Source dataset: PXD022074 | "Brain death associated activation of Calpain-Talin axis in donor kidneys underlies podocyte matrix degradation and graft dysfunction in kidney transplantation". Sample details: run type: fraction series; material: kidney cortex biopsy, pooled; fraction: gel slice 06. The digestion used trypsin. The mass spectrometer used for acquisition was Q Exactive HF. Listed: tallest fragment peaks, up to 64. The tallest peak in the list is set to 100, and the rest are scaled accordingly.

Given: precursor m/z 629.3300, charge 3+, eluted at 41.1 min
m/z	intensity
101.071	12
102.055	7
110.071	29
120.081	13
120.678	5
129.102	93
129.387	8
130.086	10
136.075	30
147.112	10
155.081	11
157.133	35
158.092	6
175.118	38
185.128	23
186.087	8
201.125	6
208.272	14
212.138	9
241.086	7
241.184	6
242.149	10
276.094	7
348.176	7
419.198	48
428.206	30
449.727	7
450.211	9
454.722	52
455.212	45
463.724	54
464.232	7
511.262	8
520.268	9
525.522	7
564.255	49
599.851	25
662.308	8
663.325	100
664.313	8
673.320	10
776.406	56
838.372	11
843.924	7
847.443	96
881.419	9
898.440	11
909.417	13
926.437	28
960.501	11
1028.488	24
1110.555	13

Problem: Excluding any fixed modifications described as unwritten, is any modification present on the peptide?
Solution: Negative.

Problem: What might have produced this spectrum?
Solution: QAQRQENALAIVNSGMR (near certain)

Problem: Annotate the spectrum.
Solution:
y6	663.325
y8	847.443
y7	776.406
b8++	463.724
b8-H2O++	454.722
y5	564.255
b7-H2O++	419.198
b8-NH3++	455.212
y1	175.118
internal AL-CO	157.133
b7++	428.206
b8	926.437
internal AL	185.128
b10	1110.555
b8-NH3	909.417
a1	101.071
b7-NH3	838.372
a8	898.440
b9++	520.268
y4	450.211
internal NA	186.087
b9-H2O++	511.262
Imm-E	102.055
y1-NH3	158.092